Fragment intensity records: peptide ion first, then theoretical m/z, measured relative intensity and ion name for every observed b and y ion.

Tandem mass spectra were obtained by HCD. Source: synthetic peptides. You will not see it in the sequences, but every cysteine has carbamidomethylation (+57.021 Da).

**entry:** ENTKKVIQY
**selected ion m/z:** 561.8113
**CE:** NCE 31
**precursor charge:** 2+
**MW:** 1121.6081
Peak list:
182.081	863 [y(1)]
244.093	545 [b(2)]
310.140	999 [y(2)]
345.140	318 [b(3)]
350.703	45 [b(6)^2+]
407.245	272 [b(7)^2+]
423.224	182 [y(3)]
440.269	454 [y(7)^2+]
471.274	954 [b(8)^2+]
473.235	91 [b(4)]
497.290	318 [y(8)^2+]
522.292	45 [y(4)]
601.330	318 [b(5)]
650.387	318 [y(5)]
700.399	681 [b(6)]
778.482	363 [y(6)]
813.483	954 [b(7)]
879.530	318 [y(7)]
941.541	136 [b(8)]

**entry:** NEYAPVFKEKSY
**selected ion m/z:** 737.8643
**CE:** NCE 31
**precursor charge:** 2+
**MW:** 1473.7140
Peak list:
182.081	60 [y(1)]
244.093	999 [b(2)]
269.113	110 [y(2)]
397.208	80 [y(3)]
407.156	959 [b(3)]
478.193	140 [b(4)]
499.271	290 [y(8)^2+]
526.251	50 [y(4)]
534.790	50 [y(9)^2+]
575.246	10 [b(5)]
616.322	30 [y(10)^2+]
647.327	30 [b(11)^2+]
654.346	150 [y(5)]
680.843	10 [y(11)^2+]
801.414	160 [y(6)]
900.483	40 [y(7)]
997.535	539 [y(8)]
1068.572	180 [y(9)]
1078.520	20 [b(9)]
1206.615	10 [b(10)]
1231.636	110 [y(10)]

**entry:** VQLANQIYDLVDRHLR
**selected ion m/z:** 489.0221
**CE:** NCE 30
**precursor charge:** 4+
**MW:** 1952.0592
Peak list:
175.119	50 [y(1)]
228.134	100 [b(2)]
291.185	90 [y(4)^2+]
341.218	70 [b(3)]
398.233	20 [y(6)^2+]
412.255	50 [b(4)]
425.262	20 [y(3)]
454.775	210 [y(7)^2+]
512.288	210 [y(8)^2+]
526.298	40 [b(5)]
581.363	20 [y(4)]
593.820	999 [y(9)^2+]
650.362	160 [y(10)^2+]
654.357	110 [b(6)]
714.391	20 [y(11)^2+]
767.441	10 [b(7)]
771.413	40 [y(12)^2+]
806.931	20 [y(13)^2+]

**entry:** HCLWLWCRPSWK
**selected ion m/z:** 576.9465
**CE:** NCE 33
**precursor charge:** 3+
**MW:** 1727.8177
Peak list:
147.113	666 [y(1)]
298.097	999 [b(2)]
299.134	98 [b(4)^2+]
333.192	118 [y(2)]
411.181	392 [b(3)]
448.715	59 [b(6)^2+]
510.248	294 [y(7)^2+]
517.277	235 [y(4)]
566.790	137 [y(8)^2+]
597.260	490 [b(4)]
606.781	176 [b(8)^2+]
659.829	411 [y(9)^2+]
673.378	157 [y(5)]
698.824	450 [b(10)^2+]
710.344	450 [b(5)]
716.371	470 [y(10)^2+]
791.863	196 [b(11)^2+]
796.387	783 [y(11)^2+]
833.409	666 [y(6)]
1019.488	783 [y(7)]
1132.572	313 [y(8)]
1318.651	176 [y(9)]

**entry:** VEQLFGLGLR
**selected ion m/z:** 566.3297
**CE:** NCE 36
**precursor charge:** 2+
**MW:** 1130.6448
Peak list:
175.119	190 [y(1)]
229.118	280 [b(2)]
288.203	30 [y(2)]
345.224	280 [y(3)]
357.177	280 [b(3)]
458.309	90 [y(4)]
470.261	30 [b(4)]
515.330	639 [y(5)]
662.398	999 [y(6)]
775.482	599 [y(7)]
903.541	539 [y(8)]
1032.584	130 [y(9)]

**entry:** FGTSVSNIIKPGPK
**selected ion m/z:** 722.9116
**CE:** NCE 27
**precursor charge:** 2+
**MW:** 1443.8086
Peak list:
205.097	74 [b(2)]
244.166	74 [y(2)]
306.145	106 [b(3)]
393.177	117 [b(4)]
398.240	712 [y(4)]
526.335	255 [y(5)]
570.343	266 [y(11)^2+]
620.867	298 [y(12)^2+]
639.419	330 [y(6)]
649.377	213 [y(13)^2+]
752.503	106 [y(7)]
806.404	74 [b(8)]
866.546	223 [y(8)]
953.578	999 [y(9)]
1052.646	181 [y(10)]
1139.678	149 [y(11)]